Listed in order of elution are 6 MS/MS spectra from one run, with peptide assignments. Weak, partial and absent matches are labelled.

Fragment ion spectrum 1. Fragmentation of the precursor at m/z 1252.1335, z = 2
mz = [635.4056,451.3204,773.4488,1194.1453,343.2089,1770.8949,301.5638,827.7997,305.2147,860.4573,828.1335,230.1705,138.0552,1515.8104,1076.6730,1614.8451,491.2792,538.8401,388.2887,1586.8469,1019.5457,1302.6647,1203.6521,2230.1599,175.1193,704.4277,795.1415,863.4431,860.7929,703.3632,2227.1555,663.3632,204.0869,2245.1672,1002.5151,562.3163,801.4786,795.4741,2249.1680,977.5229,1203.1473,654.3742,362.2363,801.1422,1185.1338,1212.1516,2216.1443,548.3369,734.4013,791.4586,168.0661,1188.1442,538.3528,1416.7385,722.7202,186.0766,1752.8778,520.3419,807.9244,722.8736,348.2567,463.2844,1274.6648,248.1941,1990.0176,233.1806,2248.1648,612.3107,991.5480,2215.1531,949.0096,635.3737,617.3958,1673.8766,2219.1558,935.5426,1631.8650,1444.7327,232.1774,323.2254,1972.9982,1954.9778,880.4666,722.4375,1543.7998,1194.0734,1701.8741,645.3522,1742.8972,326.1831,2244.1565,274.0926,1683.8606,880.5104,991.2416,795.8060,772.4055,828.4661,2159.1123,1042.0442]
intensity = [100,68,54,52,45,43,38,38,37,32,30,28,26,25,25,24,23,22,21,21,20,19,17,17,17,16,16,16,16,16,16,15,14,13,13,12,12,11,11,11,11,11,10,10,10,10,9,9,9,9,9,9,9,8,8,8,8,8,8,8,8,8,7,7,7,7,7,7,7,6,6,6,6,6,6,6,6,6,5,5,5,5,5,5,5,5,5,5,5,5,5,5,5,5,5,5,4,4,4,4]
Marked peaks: 451.3204 y1+ +K[TMTpro]; 538.3528 y2+ +S; 635.4056 y3+ +P; 362.2363 b1+ +[TMTpro]-G; 491.2792 b2+ +E; 562.3163 b3+ +A; 663.3632 b4+ +T; 734.4013 b5+ +A; 863.4431 b6+ +E; 1019.5457 b7+ +R; 1302.6647 b10+ +PGE; 1444.7327 b12+ +AA; 722.8736 b12++; 1543.7998 b13+ +V; 772.4055 b13++; 1614.8451 b14+ +A; 807.9244 b14++; 1701.8741 b15+ +S; 520.3419 y2-H2O+; 617.3958 y3-H2O+; 704.4277 y4-H3PO4+; 791.4586 y5-H3PO4+; 645.3522 b4-H2O+; 1002.5151 b7-NH3+; 1683.8606 b15-H2O+; 1770.8949 b16-H3PO4+; 1954.9778 b18-H3PO4+; 463.2844 a2+; 635.3737 a4+; 991.5480 a7+; 1274.6648 a10+; 1416.7385 a12+; 1515.8104 a13+; 1586.8469 a14+; 1673.8766 a15+; 1203.1473 precursor-H3PO4++; 305.2147 whole tag; 1203.6521 precursor-H3PO4++ M+1
Candidate: [TMTpro]-GEATAERPGEAAVASS[Phospho]PSK[TMTpro] (strong)
Modified residues: a TMTpro tag on the N-terminus, phosphorylation on S16 and a TMTpro tag on K19
Chemical formula: C90[13C]14H174N25[15N]4O39P
Theoretical neutral mass: 2502.2612 Da

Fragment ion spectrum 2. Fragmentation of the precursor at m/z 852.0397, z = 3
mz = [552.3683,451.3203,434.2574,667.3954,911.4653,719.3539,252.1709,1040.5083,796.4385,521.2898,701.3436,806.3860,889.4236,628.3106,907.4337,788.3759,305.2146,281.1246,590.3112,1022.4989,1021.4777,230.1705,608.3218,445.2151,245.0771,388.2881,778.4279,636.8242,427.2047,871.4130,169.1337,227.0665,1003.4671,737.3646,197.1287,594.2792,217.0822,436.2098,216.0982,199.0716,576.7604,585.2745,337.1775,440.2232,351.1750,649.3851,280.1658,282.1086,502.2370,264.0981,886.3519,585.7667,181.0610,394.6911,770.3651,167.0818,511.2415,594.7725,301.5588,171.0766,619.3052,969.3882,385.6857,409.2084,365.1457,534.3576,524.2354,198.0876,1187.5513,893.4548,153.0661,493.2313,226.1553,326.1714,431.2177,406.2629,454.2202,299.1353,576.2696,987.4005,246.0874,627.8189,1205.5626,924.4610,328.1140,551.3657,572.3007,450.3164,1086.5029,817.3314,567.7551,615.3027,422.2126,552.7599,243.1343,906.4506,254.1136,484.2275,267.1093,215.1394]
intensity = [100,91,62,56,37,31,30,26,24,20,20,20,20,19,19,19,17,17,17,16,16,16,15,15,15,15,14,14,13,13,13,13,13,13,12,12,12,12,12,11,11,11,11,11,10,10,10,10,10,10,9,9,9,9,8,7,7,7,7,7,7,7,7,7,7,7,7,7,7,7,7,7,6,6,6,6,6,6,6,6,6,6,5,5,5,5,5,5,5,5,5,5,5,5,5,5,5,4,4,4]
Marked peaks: 451.3203 y1+ +K[TMTpro]; 552.3683 y2+ +T; 667.3954 y3+ +D; 796.4385 y4+ +E; 911.4653 y5+ +D; 1040.5083 y6+ +E; 434.2574 b1+ +[TMTpro]-E; 521.2898 b2+ +S; 608.3218 b3+ +S; 737.3646 b4+ +E; 534.3576 y2-H2O+; 649.3851 y3-H2O+; 778.4279 y4-H2O+; 893.4548 y5-H2O+; 1022.4989 y6-H2O+; 590.3112 b3-H2O+; 719.3539 b4-H2O+; 806.3860 b5-H3PO4+; 886.3519 b5-H2O+; 907.4337 b6-H3PO4+; 987.4005 b6-H2O+; 1021.4777 b7-H3PO4+; 406.2629 a1+; 198.0876 int TN-H2O; 199.0716 int SE-H2O; 215.1394 int IE-CO; 216.0982 int TN; 217.0822 int SE; 227.0665 int ED-H2O; 243.1343 int IE; 245.0771 int ED; 305.2146 whole tag
Candidate: [TMTpro]-ESSES[Phospho]TNTT[Phospho]IEDEDTK[TMTpro] (weak); else [TMTpro]-ESSES[Phospho]TNT[Phospho]TIEDEDTK[TMTpro] (weak); else [TMTpro]-ESSEST[Phospho]NTT[Phospho]IEDEDTK[TMTpro] (very weak); else [TMTpro]-ESSEST[Phospho]NT[Phospho]TIEDEDTK[TMTpro] (very weak)

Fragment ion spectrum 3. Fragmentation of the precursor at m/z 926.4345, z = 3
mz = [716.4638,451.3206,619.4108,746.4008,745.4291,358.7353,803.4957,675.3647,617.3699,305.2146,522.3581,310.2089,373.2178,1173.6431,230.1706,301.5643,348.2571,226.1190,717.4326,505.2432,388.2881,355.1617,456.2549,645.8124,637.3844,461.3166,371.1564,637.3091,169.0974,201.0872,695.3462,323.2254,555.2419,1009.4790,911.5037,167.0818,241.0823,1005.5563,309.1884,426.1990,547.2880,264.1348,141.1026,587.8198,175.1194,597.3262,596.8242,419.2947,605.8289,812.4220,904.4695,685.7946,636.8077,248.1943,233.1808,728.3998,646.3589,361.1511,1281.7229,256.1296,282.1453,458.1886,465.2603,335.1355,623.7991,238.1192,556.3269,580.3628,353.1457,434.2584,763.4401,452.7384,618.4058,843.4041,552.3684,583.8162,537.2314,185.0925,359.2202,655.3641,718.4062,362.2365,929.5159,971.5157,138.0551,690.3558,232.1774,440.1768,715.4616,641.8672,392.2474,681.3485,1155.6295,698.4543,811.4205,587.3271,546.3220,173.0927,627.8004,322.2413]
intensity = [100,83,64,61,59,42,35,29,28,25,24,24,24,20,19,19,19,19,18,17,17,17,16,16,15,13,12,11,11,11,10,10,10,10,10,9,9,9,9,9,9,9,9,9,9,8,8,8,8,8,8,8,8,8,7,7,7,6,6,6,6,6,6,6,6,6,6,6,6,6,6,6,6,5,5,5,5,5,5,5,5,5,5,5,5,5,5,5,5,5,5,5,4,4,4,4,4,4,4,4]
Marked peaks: 451.3206 y1+ +K[TMTpro]; 580.3628 y2+ +E; 637.3844 y3+ +G; 362.2365 b1+ +[TMTpro]-G; 546.3220 b3+ +PS; 675.3647 b4+ +E; 746.4008 b5+ +A; 971.5157 b7+ +PQ; 718.4062 a5+; 305.2146 whole tag
Candidate: [TMTpro]-GPSEAPQEAEAEEGATS[Phospho]DGEK[TMTpro] (weak); else [TMTpro]-GPSEAPQEAEAEEGAT[Phospho]SDGEK[TMTpro] (very weak)

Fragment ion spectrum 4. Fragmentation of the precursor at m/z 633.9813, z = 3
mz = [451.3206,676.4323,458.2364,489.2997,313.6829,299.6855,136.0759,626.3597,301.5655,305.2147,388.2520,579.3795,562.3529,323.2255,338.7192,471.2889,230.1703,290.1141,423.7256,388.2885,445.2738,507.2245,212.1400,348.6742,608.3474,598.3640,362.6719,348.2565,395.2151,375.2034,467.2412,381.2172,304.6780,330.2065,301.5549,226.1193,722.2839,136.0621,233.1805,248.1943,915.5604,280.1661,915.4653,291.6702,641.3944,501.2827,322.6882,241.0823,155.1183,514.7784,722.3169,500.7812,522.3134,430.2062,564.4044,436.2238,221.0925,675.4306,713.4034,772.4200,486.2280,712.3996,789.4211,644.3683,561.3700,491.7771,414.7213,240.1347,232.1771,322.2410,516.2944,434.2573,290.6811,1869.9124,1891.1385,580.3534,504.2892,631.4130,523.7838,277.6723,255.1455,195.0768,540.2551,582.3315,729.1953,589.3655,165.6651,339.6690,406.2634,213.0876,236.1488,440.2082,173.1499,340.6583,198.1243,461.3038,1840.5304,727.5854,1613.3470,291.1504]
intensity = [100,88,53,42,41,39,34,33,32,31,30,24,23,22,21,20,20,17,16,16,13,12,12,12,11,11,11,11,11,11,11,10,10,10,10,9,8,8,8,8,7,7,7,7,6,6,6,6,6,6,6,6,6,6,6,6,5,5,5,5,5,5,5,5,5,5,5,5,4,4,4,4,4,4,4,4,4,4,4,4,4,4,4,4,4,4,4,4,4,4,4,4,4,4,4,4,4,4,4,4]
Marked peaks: 451.3206 y1+ +K[TMTpro]; 579.3795 y2+ +Q; 676.4323 y3+ +P; 338.7192 y3++; 486.2280 b1+ +[TMTpro]-T[Phospho]; 362.6719 b3++ +TH; 561.3700 y2-H2O+; 562.3529 y2-NH3+; 330.2065 y3-NH3++; 915.5604 y6-H3PO4+; 608.3474 y8-H3PO4++; 489.2997 b2-H3PO4+; 626.3597 b3-H3PO4+; 313.6829 b3-H3PO4++; 789.4211 b4-H3PO4+; 395.2151 b4-H3PO4++; 423.7256 b5-H3PO4++; 507.2245 b6-H3PO4++; 458.2364 a1+; 198.1243 int PQ-CO; 221.0925 int YG; 226.1193 int PQ; 136.0759 immonium Y; 305.2147 whole tag
Candidate: [TMTpro]-T[Phospho]THYGS[Phospho]LPQK[TMTpro] (weak); else [TMTpro]-TT[Phospho]HYGS[Phospho]LPQK[TMTpro] (weak)

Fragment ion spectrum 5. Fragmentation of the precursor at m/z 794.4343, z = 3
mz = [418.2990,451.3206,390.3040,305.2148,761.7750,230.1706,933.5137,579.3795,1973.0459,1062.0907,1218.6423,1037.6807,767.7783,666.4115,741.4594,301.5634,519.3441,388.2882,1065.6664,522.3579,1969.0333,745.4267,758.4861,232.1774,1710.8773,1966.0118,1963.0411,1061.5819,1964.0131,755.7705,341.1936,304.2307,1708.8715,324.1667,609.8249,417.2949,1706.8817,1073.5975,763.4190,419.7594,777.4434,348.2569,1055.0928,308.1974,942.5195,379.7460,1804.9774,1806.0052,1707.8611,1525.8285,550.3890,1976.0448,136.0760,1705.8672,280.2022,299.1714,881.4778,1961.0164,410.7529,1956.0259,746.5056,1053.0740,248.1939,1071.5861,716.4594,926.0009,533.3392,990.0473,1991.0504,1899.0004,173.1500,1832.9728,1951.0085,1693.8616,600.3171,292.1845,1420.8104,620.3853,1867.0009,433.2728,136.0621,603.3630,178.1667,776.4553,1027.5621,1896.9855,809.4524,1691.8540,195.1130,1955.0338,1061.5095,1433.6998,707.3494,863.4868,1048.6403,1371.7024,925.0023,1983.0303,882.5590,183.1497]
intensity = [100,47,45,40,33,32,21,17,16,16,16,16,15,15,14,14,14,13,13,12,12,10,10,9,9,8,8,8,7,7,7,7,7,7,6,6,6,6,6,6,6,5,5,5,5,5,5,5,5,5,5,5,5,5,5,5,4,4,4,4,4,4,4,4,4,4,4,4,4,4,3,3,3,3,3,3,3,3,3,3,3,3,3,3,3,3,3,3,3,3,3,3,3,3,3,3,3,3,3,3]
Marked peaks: 451.3206 y1+ +K[TMTpro]; 522.3579 y2+ +A; 579.3795 y3+ +G; 666.4115 y4+ +S; 418.2990 b1+ +[TMTpro]-L; 758.4861 b4+ +PSR; 379.7460 b4++; 1065.6664 b7+ +PPL; 533.3392 b7++; 776.4553 y5-H2O+; 777.4434 y5-NH3+; 863.4868 y6-H3PO4+; 1218.6423 y11-H3PO4+; 609.8249 y11-H3PO4++; 1525.8285 y14-H3PO4+; 763.4190 y14-H3PO4++; 933.5137 y17-H3PO4++; 741.4594 b4-NH3+; 419.7594 b5-NH3++; 1048.6403 b7-NH3+; 745.4267 b13-H3PO4++; 809.4524 b14-H3PO4++; 881.4778 b16-H3PO4++; 390.3040 a1+; 1037.6807 a7+; 761.7750 precursor-H3PO4+++; 195.1130 int PP; 308.1974 int PPL; 341.1936 int PSR; 305.2148 whole tag
Candidate: [TMTpro]-LPSRPPLPGSGGS[Phospho]QSGAK[TMTpro] (strong); else [TMTpro]-LPSRPPLPGS[Phospho]GGSQSGAK[TMTpro] (very weak)
Modified residues: a TMTpro tag on the N-terminus, phosphorylation on S13 and a TMTpro tag on K18
Chemical formula: C88[13C]14H172N25[15N]4O33P
Theoretical neutral mass: 2380.2761 Da

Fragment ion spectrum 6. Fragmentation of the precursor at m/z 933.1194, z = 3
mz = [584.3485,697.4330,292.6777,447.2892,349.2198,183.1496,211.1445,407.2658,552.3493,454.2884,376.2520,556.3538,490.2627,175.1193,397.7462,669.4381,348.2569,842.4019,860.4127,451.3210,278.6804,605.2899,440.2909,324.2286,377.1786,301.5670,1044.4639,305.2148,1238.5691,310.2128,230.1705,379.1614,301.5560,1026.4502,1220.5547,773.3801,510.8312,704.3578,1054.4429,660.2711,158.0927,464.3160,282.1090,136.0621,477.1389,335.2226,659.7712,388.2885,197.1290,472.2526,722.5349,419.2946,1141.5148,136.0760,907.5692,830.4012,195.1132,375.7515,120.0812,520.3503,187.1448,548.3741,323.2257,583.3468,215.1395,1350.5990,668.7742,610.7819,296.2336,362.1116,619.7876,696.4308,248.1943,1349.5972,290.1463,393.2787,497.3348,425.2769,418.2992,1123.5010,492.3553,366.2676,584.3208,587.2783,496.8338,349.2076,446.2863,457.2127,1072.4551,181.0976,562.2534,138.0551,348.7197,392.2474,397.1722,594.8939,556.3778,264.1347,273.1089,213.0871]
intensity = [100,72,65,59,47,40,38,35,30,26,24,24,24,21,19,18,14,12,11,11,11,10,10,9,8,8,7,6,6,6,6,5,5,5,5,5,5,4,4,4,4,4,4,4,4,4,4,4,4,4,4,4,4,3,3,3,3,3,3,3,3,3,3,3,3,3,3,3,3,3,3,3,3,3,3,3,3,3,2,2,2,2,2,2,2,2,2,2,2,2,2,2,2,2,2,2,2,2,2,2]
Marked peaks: 175.1193 y1+ +R; 290.1463 y2+ +D; 377.1786 y3+ +S; 490.2627 y4+ +L; 605.2899 y5+ +D; 704.3578 y6+ +V; 376.2520 b1+ +[TMTpro]-A; 447.2892 b2+ +A; 584.3485 b3+ +H; 292.6777 b3++; 697.4330 b4+ +L; 349.2198 b4++; 397.7462 b5++ +P; 907.5692 b6+ +L; 454.2884 b6++; 510.8312 b7++ +L; 158.0927 y1-NH3+; 472.2526 y4-H2O+; 587.2783 y5-H2O+; 773.3801 y7-H3PO4+; 860.4127 y8-H3PO4+; 668.7742 y12-H2O++; 552.3493 b8-H3PO4++; 348.2569 a1+; 419.2946 a2+; 556.3538 a3+; 669.4381 a4+; 183.1496 int LP-CO; 195.1132 int PP; 211.1445 int LP; 324.2286 int LPL; 397.1722 int PPSD; 305.2148 whole tag
Candidate: [TMTpro]-AAHLPLLT[Phospho]IEPPSDSS[Phospho]VDLSDR (moderate); else [TMTpro]-AAHLPLLT[Phospho]IEPPSDS[Phospho]SVDLSDR (very weak); else [TMTpro]-AAHLPLLTIEPPS[Phospho]DSS[Phospho]VDLSDR (very weak)

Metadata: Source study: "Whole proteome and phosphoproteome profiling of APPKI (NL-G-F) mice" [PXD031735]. Taxon: Mus musculus. The sample: material: brain. The protease used was trypsin. Acquisition: HCD on Q Exactive HF.